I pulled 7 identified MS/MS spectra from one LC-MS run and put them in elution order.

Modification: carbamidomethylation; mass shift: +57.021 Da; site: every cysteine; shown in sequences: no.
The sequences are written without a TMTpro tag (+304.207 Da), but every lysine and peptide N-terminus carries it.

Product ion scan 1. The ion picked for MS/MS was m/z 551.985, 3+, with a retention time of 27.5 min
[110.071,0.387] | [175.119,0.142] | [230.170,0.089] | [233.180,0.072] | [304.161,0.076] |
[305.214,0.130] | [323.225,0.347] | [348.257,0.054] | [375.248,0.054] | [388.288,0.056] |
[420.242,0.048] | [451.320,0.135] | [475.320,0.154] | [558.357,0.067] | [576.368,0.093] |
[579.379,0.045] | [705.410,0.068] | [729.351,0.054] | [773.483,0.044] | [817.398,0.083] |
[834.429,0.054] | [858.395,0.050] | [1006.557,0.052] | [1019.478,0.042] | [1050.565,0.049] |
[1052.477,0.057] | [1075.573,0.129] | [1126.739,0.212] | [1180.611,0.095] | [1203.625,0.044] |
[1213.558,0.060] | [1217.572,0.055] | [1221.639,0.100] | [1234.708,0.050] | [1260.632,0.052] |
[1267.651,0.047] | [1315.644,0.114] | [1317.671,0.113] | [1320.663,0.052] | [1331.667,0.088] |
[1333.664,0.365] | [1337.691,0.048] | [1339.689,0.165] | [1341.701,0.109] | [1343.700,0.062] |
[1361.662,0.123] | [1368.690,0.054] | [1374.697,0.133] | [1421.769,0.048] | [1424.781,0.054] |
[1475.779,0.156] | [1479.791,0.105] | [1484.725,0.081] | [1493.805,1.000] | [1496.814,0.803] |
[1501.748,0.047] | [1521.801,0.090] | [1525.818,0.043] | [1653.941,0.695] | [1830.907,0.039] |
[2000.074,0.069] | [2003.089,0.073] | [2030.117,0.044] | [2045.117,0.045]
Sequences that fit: {"DREELQQK": "fairly high, 90%"}
Fragment annotation:
- y1, 451.320
- y2, 579.379
- y7, 1234.708
- b1, 420.242
- b4, 834.429
- b6, 1075.573
- b7, 1203.625
- b4-NH3, 817.398
- precursor, 1653.941
- intact tag, 305.214

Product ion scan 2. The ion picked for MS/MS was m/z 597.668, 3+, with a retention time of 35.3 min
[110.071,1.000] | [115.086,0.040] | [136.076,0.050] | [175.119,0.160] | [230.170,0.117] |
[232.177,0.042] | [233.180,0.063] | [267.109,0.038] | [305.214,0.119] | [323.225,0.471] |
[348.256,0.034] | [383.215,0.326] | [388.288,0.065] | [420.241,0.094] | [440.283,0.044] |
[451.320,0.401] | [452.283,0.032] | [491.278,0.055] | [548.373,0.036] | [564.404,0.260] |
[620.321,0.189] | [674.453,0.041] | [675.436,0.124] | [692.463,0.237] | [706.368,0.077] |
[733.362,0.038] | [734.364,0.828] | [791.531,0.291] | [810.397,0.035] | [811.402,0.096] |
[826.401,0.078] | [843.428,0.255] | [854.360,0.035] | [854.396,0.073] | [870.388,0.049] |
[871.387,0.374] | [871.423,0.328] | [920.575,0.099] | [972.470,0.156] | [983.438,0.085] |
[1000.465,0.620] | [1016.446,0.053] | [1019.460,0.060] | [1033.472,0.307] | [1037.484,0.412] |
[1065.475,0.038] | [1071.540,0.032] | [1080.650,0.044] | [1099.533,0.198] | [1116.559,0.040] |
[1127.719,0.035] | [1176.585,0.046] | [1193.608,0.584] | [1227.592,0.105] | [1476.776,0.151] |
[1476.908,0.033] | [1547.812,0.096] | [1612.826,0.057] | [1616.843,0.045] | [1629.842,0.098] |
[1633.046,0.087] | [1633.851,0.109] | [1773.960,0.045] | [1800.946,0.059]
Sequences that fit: {"DAENHEVQLK": "high, 99%"}
Fragment annotation:
- y1, 451.320
- y2, 564.404
- y3, 692.463
- y4, 791.531
- y5, 920.575
- b1, 420.241
- b2, 491.278
- b3, 620.321
- b4, 734.364
- b5, 871.423
- b6, 1000.465
- b7, 1099.533
- b8, 1227.592
- y3-H2O, 674.453
- y3-NH3, 675.436
- b5-NH3, 854.396
- b6-NH3, 983.438
- a4, 706.368
- a5, 843.428
- a6, 972.470
- a7, 1071.540
- internal HE, 267.109
- Imm-H, 110.071
- intact tag, 305.214

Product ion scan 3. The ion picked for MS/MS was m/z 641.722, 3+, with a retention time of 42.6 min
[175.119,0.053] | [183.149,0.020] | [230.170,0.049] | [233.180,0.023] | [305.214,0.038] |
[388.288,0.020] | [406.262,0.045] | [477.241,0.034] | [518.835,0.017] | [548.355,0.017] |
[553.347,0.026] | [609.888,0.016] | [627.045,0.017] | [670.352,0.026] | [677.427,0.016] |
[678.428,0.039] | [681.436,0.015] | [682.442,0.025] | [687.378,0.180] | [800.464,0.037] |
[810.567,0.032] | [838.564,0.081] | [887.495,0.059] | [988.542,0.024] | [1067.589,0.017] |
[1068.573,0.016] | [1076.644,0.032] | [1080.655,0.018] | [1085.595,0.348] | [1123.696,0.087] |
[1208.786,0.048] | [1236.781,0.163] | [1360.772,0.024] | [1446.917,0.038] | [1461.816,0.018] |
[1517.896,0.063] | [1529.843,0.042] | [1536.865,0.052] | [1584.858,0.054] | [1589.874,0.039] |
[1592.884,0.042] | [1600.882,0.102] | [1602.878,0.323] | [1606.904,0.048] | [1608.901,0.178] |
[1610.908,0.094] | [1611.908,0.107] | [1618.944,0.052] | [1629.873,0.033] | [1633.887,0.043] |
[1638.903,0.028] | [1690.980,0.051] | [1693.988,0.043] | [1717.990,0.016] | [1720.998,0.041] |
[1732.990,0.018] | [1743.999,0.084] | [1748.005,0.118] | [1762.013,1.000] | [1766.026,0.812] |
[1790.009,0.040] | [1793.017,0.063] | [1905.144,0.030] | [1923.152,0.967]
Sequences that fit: {"TKPTSLPISQSR": "high, 99%"}
Fragment annotation:
- y1, 175.119
- y4, 477.241
- y6, 687.378
- y7, 800.464
- y8, 887.495
- y9, 988.542
- y10, 1085.595
- y11, 1517.896
- b1, 406.262
- b2, 838.564
- b4++, 518.835
- b5, 1123.696
- b6, 1236.781
- b8, 1446.917
- y6-NH3, 670.352
- y10-H2O, 1067.589
- y10-NH3, 1068.573
- b5-H2O++, 553.347
- b6-H2O++, 609.888
- a2, 810.567
- a6, 1208.786
- precursor, 1923.152
- intact tag, 305.214

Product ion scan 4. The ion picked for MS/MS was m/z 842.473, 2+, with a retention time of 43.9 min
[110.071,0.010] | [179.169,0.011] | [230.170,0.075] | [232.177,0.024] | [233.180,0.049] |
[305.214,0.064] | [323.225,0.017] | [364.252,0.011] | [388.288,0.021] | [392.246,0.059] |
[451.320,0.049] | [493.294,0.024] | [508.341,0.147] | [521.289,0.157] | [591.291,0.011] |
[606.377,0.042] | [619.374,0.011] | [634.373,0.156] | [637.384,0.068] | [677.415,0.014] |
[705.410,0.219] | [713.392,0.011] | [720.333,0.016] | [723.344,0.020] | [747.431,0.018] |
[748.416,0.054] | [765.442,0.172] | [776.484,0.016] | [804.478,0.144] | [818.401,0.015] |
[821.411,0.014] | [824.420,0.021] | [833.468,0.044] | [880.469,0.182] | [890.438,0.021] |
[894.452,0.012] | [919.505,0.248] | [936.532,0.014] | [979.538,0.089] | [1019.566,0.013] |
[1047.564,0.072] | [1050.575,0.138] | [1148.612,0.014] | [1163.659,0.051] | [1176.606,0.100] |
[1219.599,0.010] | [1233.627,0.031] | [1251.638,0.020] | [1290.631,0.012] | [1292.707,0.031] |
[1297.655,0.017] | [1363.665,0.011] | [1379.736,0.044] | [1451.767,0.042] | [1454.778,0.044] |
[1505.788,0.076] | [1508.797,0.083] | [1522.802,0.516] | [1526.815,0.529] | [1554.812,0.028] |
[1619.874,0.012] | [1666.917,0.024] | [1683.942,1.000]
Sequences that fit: {"SEIAVDQEGK": "high, 99%"}
Fragment annotation:
- y1, 451.320
- y2, 508.341
- y3, 637.384
- y4, 765.442
- y5, 880.469
- y6, 979.538
- y7, 1050.575
- y8, 1163.659
- y9, 1292.707
- b1, 392.246
- b2, 521.289
- b3, 634.373
- b4, 705.410
- b5, 804.478
- b6, 919.505
- b7, 1047.564
- b8, 1176.606
- b9, 1233.627
- y3-H2O, 619.374
- y4-H2O, 747.431
- y4-NH3, 748.416
- a1, 364.252
- a2, 493.294
- a3, 606.377
- a4, 677.415
- a5, 776.484
- a7, 1019.566
- a8, 1148.612
- precursor-H2O++, 833.468
- precursor, 1683.942
- intact tag, 305.214

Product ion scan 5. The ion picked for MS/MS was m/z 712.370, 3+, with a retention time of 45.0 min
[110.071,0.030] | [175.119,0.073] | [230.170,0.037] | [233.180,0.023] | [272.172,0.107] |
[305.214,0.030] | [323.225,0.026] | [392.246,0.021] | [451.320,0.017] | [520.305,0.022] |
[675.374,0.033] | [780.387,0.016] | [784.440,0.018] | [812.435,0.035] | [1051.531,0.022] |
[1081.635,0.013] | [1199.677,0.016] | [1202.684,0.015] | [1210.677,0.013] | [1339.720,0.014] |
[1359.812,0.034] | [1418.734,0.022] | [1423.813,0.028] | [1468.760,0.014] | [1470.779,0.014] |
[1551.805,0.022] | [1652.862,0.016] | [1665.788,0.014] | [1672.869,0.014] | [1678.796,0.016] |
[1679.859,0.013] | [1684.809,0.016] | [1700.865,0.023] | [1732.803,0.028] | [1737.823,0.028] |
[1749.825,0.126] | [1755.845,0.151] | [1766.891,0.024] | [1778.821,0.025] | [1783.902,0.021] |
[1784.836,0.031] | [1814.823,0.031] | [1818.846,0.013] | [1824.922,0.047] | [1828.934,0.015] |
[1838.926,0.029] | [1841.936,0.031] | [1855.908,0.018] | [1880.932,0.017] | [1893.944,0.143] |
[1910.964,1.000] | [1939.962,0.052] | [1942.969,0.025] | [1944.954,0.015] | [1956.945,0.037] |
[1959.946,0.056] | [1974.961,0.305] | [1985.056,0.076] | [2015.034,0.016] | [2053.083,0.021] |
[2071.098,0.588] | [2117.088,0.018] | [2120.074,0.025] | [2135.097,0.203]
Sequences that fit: {"SQM[Oxidation]EEEKTEMIR": "fairly high, 85%"}
Fragment annotation:
- y1, 175.119
- y6, 1081.635
- y7, 1210.677
- y8, 1339.720
- y9, 1468.760
- b1, 392.246
- b2, 520.305
- y10-CH4SO, 1551.805
- y11-CH4SO, 1679.859
- b9-CH4SO, 1652.862
- b10-CH4SO, 1783.902
- b11-H2O, 1942.969
- precursor, 2135.097
- intact tag, 305.214

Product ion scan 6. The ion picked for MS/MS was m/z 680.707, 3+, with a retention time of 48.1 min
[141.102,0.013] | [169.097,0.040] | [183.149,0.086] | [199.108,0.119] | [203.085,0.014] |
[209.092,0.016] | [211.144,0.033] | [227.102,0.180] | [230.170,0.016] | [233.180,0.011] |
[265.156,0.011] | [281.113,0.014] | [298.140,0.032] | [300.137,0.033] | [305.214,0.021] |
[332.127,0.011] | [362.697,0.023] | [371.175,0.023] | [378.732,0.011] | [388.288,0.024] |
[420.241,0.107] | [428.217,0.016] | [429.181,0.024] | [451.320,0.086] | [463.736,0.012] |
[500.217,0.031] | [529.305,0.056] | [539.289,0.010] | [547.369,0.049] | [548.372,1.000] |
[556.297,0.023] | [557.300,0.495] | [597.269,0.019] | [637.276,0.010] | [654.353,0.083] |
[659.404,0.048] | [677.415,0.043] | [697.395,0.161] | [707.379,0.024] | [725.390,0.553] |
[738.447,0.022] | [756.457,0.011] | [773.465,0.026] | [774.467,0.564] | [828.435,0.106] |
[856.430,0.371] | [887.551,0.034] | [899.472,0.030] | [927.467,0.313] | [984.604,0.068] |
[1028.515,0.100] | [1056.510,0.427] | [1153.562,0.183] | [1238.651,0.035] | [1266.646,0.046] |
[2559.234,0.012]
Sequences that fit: {"DHPAMAEPLPEPK": "high, 99%"}
Fragment annotation:
- y1, 451.320
- y2, 548.372
- y3, 677.415
- y4, 774.467
- y5, 887.551
- y6, 984.604
- b1, 420.241
- b2, 557.300
- b3, 654.353
- b4, 725.390
- b5, 856.430
- b6, 927.467
- b7, 1056.510
- b8, 1153.562
- b9, 1266.646
- y3-H2O, 659.404
- y4-H2O, 756.457
- y4-H2O++, 378.732
- b2-H2O, 539.289
- b4-H2O, 707.379
- a2, 529.305
- a4, 697.395
- a5, 828.435
- a6, 899.472
- a7, 1028.515
- a9, 1238.651
- internal PA-CO, 141.102
- internal PA, 169.097
- internal PL-CO, 183.149
- internal EP-CO, 199.108
- internal AM, 203.085
- internal EP-H2O, 209.092
- internal PL, 211.144
- internal EP, 227.102
- internal AEP, 298.140
- internal PAM, 300.137
- internal MAE, 332.127
- internal PAMA, 371.175
- internal MAEP, 429.181
- internal PAMAE, 500.217
- internal PAMAEP, 597.269
- intact tag, 305.214

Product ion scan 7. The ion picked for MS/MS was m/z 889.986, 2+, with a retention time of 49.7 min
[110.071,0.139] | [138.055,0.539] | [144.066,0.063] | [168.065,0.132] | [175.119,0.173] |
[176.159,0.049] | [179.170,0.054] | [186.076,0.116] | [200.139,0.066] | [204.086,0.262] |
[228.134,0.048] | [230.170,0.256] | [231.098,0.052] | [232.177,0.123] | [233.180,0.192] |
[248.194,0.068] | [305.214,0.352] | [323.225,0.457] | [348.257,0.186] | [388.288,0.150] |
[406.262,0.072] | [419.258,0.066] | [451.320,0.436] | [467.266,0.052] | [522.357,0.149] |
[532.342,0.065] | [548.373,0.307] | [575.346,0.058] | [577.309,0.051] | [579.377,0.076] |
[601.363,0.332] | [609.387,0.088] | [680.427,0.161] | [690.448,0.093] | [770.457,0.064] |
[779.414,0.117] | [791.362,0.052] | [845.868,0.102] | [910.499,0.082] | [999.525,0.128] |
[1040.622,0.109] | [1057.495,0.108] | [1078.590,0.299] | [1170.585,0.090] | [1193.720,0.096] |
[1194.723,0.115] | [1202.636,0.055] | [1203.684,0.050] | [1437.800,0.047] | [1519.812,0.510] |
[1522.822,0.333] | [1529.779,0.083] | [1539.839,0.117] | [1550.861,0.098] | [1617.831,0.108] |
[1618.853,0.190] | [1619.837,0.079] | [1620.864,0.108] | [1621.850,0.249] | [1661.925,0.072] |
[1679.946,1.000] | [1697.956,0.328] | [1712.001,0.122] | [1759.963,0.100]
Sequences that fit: {"TYTEEELSAK": "fairly high, 90%"}
Fragment annotation:
- y1, 451.320
- y2, 522.357
- y3, 609.387
- b1, 406.262
- b6, 1057.495
- b7, 1170.585
- intact tag, 305.214

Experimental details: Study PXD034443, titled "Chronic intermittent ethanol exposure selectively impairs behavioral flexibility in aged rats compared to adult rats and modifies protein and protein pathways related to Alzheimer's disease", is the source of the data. The material is from Rattus norvegicus. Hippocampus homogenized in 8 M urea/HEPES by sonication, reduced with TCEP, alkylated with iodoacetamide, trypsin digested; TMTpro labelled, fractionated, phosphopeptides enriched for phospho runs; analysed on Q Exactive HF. Sample conditions: material: hippocampus; time: aged (70 weeks old at start); tmt mix: ethanol gavage and water gavage rats; fraction: 16. enzyme=trypsin. Data were collected on Q Exactive HF.